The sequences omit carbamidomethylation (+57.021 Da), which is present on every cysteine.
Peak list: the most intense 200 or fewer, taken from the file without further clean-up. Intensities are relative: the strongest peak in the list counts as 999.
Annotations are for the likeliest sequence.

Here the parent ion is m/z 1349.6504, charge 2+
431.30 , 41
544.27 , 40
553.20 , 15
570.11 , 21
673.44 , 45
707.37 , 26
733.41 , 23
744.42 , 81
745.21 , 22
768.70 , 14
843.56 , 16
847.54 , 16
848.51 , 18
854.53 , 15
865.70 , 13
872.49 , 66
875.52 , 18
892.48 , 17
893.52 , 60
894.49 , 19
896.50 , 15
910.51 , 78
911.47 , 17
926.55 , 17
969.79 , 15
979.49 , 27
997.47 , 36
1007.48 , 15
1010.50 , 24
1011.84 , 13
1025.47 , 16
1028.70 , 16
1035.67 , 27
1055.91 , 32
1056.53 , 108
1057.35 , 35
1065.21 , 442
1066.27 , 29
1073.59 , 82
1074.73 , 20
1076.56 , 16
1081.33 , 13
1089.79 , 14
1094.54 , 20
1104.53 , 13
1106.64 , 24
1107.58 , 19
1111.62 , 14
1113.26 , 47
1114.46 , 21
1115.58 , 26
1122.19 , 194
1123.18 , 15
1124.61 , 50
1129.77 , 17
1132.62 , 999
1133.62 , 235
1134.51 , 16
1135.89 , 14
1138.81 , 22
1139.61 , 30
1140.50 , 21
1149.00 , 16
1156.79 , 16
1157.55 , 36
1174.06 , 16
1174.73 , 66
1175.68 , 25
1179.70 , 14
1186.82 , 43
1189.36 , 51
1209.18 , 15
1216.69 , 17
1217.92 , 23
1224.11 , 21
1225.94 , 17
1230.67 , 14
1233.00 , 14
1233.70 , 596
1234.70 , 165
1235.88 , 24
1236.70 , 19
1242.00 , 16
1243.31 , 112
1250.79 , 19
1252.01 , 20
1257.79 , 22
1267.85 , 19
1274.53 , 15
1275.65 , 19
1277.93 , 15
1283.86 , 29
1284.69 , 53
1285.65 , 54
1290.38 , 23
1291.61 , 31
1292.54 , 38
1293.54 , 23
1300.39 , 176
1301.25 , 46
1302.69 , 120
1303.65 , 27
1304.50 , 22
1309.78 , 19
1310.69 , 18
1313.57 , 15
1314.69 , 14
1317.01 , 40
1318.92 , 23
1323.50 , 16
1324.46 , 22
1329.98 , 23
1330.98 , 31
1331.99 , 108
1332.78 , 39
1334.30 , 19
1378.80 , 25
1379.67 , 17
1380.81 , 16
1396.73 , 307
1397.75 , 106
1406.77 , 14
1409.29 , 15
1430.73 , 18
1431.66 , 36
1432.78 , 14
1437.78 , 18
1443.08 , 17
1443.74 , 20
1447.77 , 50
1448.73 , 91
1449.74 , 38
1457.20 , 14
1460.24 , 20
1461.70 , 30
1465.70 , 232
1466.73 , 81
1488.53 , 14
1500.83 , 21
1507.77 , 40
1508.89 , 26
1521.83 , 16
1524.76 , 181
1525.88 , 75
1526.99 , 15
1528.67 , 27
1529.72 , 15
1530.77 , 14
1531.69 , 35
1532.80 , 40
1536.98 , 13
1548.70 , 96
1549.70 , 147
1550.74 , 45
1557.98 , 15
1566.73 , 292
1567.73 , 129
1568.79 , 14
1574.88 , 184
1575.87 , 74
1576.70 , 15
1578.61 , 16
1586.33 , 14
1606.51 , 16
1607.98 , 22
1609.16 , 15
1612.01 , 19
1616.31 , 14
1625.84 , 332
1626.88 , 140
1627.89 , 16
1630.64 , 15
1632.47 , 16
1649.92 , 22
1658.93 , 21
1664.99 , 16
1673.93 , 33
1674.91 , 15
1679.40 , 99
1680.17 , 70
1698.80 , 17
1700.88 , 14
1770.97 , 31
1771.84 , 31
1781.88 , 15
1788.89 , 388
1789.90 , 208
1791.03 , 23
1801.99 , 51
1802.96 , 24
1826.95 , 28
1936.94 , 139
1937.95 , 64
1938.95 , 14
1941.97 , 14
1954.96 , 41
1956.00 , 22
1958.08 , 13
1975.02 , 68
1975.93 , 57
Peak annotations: 431.30 [y4] | 544.27 [y5] | 673.44 [y6] | 744.42 [y7] | 872.49 [y8] | 1035.67 [y9] | 1132.62 [y10] | 1233.70 [y11] | 1396.73 [y12] | 1524.76 [y13] | 1625.84 [y14] | 1788.89 [y15] | 1975.02 [y16] | 1065.21 [y18²⁺] | 1122.19 [y19²⁺] | 1243.31 [y21²⁺] | 910.51 [b8] | 1073.59 [b9] | 1174.73 [b10] | 1302.69 [b11] | 1465.70 [b12] | 1566.73 [b13] | 1826.95 [b15] | 1954.96 [b16] | 1115.58 [y10-NH3] | 1378.80 [y12-H2O] | 1507.77 [y13-NH3] | 1770.97 [y15-H2O] | 707.37 [b7-NH3] | 893.52 [b8-NH3] | 1056.53 [b9-NH3] | 1157.55 [b10-NH3] | 1284.69 [b11-H2O] | 1285.65 [b11-NH3] | 1447.77 [b12-H2O] | 1448.73 [b12-NH3] | 1548.70 [b13-H2O] | 1549.70 [b13-NH3] | 1936.94 [b16-H2O] | 894.49 [b8-NH3+i] | 911.47 [b8+i] | 1057.35 [b9-NH3+i] | 1074.73 [b9+i] | 1133.62 [y10+i] | 1175.68 [b10+i] | 1234.70 [y11+i] | 1303.65 [b11+i] | 1397.75 [y12+i] | 1449.74 [b12-NH3+i] | 1466.73 [b12+i] | 1508.89 [y13-NH3+i] | 1525.88 [y13+i] | 1550.74 [b13-NH3+i] | 1567.73 [b13+i] | 1626.88 [y14+i] | 1789.90 [y15+i] | 1956.00 [b16+i] | 1975.93 [y16+i]
Possible identities:
1. NVLENPGWYTQYTPYQAEIAQGR [secure, 99%]
Mods: none | Elemental formula: C122H176N32O38 | Calculated mass: 2697.2823 Da | Error: +1.5 ppm | Intensity explained: 67% | Bond coverage: 16 of 22 | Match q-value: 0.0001 | Protein match: Glycine cleavage system P protein (CHLRE_12g534800v5, A8IVM9) | Protein positions: 170-192 | Observed mass: 2697.286 Da

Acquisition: The sample was prepared from Chlamydomonas reinhardtii. Peptides were generated by digestion with trypsin. Spectra were acquired by CID fragmentation. The fragment scans are low resolution (about ±0.5 m/z).